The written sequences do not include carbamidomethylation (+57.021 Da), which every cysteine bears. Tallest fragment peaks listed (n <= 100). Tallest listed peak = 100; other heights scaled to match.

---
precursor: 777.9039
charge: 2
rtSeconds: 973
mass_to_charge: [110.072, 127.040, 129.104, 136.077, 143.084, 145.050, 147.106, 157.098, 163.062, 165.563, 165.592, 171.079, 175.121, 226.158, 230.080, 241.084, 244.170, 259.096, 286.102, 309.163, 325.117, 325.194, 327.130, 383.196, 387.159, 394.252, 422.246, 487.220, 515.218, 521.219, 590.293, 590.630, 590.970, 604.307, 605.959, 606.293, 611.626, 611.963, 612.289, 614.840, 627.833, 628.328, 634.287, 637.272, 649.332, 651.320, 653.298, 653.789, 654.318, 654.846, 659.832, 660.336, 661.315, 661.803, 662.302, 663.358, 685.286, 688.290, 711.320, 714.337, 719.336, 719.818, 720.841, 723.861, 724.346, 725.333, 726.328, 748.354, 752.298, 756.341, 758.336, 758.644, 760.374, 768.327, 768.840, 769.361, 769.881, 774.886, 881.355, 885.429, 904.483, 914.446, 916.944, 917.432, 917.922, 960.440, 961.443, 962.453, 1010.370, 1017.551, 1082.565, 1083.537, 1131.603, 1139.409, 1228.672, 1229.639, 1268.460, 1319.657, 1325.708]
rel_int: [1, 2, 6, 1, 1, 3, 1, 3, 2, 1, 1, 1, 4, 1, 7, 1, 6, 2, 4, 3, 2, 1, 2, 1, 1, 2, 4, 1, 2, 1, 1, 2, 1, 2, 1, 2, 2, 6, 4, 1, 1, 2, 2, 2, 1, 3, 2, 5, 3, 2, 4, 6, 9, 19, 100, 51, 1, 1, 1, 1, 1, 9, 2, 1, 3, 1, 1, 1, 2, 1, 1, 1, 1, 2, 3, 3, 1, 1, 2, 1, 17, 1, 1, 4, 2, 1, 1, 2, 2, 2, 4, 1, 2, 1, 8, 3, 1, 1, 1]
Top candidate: DNPPNIPSSSSKPKS
Chance of being right: 0.99
Chemical formula: C65H107N19O25 | Precursor mass error: +15.9 ppm | Share of listed intensity explained: 26% | Cleavages seen: 7 of 14 | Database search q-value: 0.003 | From protein: Mitochondrial inner membrane protein OXA1L (OXA1L, Q15070) | Organism: Homo sapiens | Observed mass: 1553.793 Da
What each peak is:
y13 2+ 663.358
y9 904.483
b13 2+ 661.315
y12 1228.672
b2 230.080
b6 651.320
b6-NH3 634.287
y13-NH3 2+ 654.846
b3 327.130
y10 1017.551
y11 1131.603
y12 2+ 614.840
y13 1325.708
b7 748.354

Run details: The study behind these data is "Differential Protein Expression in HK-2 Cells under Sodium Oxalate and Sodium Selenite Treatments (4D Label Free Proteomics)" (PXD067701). The specimen is from Homo sapiens. The digestion used trypsin. MS2 spectra: HCD, acquired on Q Exactive.